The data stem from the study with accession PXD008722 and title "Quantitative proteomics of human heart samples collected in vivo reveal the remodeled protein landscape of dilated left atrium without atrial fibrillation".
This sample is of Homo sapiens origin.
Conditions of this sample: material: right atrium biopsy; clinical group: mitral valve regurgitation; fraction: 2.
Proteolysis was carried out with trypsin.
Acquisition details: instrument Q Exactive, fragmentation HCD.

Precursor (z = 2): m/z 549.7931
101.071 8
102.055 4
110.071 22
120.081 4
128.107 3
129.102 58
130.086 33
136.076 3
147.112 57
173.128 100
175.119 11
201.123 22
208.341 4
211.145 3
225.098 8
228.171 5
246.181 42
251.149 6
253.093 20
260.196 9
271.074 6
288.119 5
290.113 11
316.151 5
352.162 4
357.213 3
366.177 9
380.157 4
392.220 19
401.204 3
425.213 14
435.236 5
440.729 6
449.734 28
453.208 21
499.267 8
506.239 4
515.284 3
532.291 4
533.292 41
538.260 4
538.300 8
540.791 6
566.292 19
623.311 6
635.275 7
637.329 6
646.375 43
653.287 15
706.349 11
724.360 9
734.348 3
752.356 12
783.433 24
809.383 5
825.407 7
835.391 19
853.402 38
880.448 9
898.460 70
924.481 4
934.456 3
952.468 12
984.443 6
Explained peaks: 147.112 (y1); 246.181 (y2); 533.292 (y5); 646.375 (y6); 783.433 (y7); 392.220 (y7²⁺); 898.460 (y8); 449.734 (y8²⁺); 499.267 (y9²⁺); 201.123 (b2); 316.151 (b3); 453.208 (b4); 566.292 (b5); 623.311 (b6); 724.360 (b7); 853.402 (b8); 952.468 (b9); 129.102 (y1-H2O); 130.086 (y1-NH3); 228.171 (y2-H2O); 357.213 (y3-H2O); 515.284 (y5-H2O); 880.448 (y8-H2O); 440.729 (y8-H2O²⁺); 706.349 (b7-H2O); 835.391 (b8-H2O); 934.456 (b9-H2O); 173.128 (a2); 425.213 (a4); 538.300 (a5); 825.407 (a8); 924.481 (a9); 540.791 (parent-H2O²⁺); 225.098 (internal-DH-CO); 251.149 (internal-HL); 253.093 (internal-DH); 288.119 (internal-GTE); 352.162 (internal-VDH); 366.177 (internal-DHL); 401.204 (internal-LGTE); 102.055 (E immonium); 110.071 (H immonium)
Candidates:
  TVDHLGTEVK - almost certain
Mods: none; Elemental formula: C47H79N13O17; Calculated monoisotopic mass: 1097.5717 Da; Explained intensity: 86%; Cleavages seen: 9 of 9; Protein match: Placenta-specific protein 9 (PLAC9, Q5JTB6); Organism: Homo sapiens; Residues whose order the peaks leave open: none